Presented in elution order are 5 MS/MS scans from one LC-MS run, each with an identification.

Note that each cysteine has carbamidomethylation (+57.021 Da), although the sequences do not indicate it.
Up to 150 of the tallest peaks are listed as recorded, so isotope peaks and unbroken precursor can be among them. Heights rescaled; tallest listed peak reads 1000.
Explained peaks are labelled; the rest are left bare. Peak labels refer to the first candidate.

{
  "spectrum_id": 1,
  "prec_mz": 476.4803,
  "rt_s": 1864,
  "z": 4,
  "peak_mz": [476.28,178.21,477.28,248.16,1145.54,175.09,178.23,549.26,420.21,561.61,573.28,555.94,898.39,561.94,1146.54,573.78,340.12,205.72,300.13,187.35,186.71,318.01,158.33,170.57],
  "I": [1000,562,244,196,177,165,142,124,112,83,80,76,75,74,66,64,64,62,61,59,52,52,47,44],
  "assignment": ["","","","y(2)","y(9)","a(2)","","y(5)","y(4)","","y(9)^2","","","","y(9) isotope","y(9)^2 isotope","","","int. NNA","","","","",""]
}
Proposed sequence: AMQNNAKPEQK[GG]EGDTK, probability 90%
Calculated mass: 1901.8901 Da; Mass error: +1.0 ppm

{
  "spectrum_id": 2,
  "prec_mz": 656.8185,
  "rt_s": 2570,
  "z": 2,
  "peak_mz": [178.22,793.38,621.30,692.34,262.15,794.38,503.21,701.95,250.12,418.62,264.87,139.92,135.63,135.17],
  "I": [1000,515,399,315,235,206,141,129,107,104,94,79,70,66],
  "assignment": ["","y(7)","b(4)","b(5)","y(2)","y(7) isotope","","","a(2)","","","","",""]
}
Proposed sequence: NYK[GG]TAPFDSR, probability 90%
Calculated mass: 1311.6208 Da; Mass error: +1.3 ppm

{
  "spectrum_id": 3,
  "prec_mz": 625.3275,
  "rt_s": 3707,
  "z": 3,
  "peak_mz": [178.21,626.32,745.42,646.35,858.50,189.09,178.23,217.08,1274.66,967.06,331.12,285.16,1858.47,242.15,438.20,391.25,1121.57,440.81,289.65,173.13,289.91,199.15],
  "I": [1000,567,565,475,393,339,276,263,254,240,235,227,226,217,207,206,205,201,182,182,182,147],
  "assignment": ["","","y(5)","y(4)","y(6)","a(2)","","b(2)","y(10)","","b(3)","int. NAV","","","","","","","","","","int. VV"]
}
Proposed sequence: SENAVVDGPFLVEK[GG]QK, probability 90%
Calculated mass: 1872.9581 Da; Mass error: +1.3 ppm

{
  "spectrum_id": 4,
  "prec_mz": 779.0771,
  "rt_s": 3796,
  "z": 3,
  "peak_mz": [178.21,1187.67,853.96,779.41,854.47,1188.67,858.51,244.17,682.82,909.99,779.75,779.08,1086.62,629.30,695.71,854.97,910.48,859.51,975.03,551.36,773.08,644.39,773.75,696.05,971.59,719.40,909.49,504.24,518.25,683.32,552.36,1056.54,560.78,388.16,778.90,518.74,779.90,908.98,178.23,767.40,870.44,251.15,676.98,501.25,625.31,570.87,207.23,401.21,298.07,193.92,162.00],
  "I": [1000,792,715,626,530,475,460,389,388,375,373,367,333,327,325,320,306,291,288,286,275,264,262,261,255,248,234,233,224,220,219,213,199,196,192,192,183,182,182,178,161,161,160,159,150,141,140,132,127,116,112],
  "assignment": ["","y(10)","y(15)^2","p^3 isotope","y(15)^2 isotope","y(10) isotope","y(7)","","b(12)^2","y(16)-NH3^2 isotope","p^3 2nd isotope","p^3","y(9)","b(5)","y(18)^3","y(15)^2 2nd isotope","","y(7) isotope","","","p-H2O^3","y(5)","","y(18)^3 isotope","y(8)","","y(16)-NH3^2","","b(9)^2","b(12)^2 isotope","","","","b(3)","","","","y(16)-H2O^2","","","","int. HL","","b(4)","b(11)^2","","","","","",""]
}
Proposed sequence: YSHLQPGDHLTDITLK[GG]VAGR, probability 90%
Calculated mass: 2334.2080 Da; Mass error: +0.6 ppm

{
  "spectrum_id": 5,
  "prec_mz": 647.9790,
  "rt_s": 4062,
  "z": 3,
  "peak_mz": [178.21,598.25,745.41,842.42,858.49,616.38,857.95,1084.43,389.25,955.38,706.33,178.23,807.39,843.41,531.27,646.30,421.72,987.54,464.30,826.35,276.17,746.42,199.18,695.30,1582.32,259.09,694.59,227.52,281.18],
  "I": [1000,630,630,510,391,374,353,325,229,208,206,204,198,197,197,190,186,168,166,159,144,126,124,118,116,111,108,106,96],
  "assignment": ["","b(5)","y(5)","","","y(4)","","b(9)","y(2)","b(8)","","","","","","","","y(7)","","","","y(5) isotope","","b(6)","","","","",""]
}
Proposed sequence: DPQQEPMEEIENLK[GG]K, probability 98%
Calculated mass: 1940.9150 Da; Mass error: +0.1 ppm

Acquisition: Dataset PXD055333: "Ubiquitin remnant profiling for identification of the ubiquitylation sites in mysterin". Origin (species): Homo sapiens. Proteins were proteolysed with trypsin. Setup: Orbitrap Fusion Lumos, HCD.